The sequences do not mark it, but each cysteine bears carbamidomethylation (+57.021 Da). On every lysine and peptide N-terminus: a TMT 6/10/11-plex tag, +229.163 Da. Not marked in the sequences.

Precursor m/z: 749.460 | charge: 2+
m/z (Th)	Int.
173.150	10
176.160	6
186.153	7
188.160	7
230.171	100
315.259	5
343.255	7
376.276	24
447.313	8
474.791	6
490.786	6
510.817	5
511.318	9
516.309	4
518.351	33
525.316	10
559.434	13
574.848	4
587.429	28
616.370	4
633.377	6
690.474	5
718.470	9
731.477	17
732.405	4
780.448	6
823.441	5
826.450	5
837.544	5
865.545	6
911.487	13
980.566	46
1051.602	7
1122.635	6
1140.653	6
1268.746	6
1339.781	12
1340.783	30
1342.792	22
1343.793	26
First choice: KMFDAAK (confidence 0.99)
Molecular formula: C60[13C]12H119N12[15N]3O16S; Monoisotopic mass: 1496.8994 Da; Cleavages seen: 6 of 6; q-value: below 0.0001; Protein match: Troponin I, slow skeletal muscle (Tnni1, Q9WUZ5); Location: 176-182; Residues whose order the peaks leave open: none
Labelled peaks: {"230.171": "whole tag", "980.566": "b4", "518.351": "y3", "587.429": "b1", "376.276": "y1", "559.434": "a1", "911.487": "y6", "718.470": "b2", "447.313": "y2", "1051.602": "b5", "780.448": "y5", "633.377": "y4", "1122.635": "b6", "865.545": "b3", "490.786": "b4^2+", "690.474": "a2", "837.544": "a3"}

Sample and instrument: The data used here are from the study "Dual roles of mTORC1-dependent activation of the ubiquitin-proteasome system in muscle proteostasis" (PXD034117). This sample is of Mus musculus origin. Sample conditions: material: skeletal muscle. The peptides result from digestion with trypsin. Instrument of acquisition: Q Exactive HF.